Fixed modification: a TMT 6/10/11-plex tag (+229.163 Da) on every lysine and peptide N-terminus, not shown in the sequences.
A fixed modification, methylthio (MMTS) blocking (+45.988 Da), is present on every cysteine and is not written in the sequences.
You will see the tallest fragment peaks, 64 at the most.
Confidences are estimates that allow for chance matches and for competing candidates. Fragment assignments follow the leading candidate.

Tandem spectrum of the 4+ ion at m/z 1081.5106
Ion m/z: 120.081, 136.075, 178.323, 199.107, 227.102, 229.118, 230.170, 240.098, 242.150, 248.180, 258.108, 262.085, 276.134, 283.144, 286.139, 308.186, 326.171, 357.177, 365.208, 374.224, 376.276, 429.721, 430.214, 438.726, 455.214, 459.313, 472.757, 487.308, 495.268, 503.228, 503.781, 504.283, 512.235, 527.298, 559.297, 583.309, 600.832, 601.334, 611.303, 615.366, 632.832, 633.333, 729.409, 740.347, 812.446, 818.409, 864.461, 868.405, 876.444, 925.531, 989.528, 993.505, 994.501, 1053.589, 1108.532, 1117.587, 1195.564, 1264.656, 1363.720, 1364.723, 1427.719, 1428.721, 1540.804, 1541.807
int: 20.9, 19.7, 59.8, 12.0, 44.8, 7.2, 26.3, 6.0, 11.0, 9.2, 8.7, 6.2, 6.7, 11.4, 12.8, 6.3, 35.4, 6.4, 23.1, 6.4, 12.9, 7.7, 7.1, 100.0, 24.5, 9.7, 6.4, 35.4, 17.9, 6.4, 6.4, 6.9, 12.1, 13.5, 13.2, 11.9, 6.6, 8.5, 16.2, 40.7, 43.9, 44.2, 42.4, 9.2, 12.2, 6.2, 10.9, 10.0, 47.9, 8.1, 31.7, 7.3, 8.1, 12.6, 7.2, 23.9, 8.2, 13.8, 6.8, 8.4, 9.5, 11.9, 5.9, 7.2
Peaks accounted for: y6 = 864.461, y7 +E = 993.505, y8 +D = 1108.532, y9 +S = 1195.564, b2 +SG = 374.224, b3 +I = 487.308, b4 +Q = 615.366, b5 +N = 729.409, b6 +M[Oxidation] = 876.444, b7 +L = 989.528, b8 +Q = 1117.587, b9 +F = 1264.656, b10 +Y = 1427.719, b11 +I = 1540.804, b6-CH4SO = 812.446, b7-CH4SO = 925.531, b8-CH4SO = 1053.589, b10-CH4SO = 1363.720, a3 = 459.313, VEG internal = 286.139, PEV internal = 326.171, VEQ internal = 357.177, PEVE internal = 455.214, IQNM[Oxidation] internal = 503.228, PEVEG internal = 512.235, PEVEGV internal = 611.303, imm F = 120.081, imm Y = 136.075, cleaved tag = 230.170, y7+i = 994.501, b10-CH4SO+i = 1364.723, b10+i = 1428.721, b11+i = 1541.807
Sequence: SGIQNM[Oxidation]LQFYIPEVEGVEQVM[Oxidation]DDDESDEKEANSS (0.90)
Mods: oxidation on M6 and oxidation on M21
Monoisotopic mass: 4321.9772 Da
Explained intensity: 51%
Cleavages seen: 14 of 33
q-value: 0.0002
Protein's organism: Mus musculus

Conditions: Sample from Mus musculus. Sample details: strain: C57BL/6J; material: quadriceps muscle; extract: TiO2 phosphopeptide enrichment (acetyl-lysine flow-through); sex: male; mixed groups: young, aged, aged + Corylin, pooled reference. Protein digestion was performed with trypsin. Measurements were performed with Orbitrap Fusion Lumos as the instrument.